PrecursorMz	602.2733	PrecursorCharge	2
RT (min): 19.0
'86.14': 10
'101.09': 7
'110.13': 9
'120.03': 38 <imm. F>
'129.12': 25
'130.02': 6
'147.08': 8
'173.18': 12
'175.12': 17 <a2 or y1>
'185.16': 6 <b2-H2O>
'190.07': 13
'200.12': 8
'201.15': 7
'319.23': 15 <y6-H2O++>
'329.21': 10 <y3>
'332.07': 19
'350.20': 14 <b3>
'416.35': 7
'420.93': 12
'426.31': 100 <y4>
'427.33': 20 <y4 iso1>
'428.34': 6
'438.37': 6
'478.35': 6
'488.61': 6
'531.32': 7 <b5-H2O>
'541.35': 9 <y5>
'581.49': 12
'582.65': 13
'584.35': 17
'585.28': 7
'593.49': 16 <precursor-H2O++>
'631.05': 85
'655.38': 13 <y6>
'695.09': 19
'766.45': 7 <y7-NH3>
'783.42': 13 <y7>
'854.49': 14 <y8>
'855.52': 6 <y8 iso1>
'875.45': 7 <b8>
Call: DSFAQNDPPGR (near certain)
Modified residues: none | Molecular formula: C50H74N16O19 | Precursor mass error: +0.4 ppm | Protein match: Uncharacterized protein (TGME49_258090, S8GBZ2) | Location: 128-138 | Taxon: Toxoplasma gondii | Order not fixed by the main ion series: D1-F3, P9-R11

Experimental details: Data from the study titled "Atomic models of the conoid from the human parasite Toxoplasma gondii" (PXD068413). This one is from Toxoplasma gondii. Cleavage enzyme: trypsin. These spectra were measured on Orbitrap Eclipse. Fragment masses are of low resolution, good to about 0.5 m/z.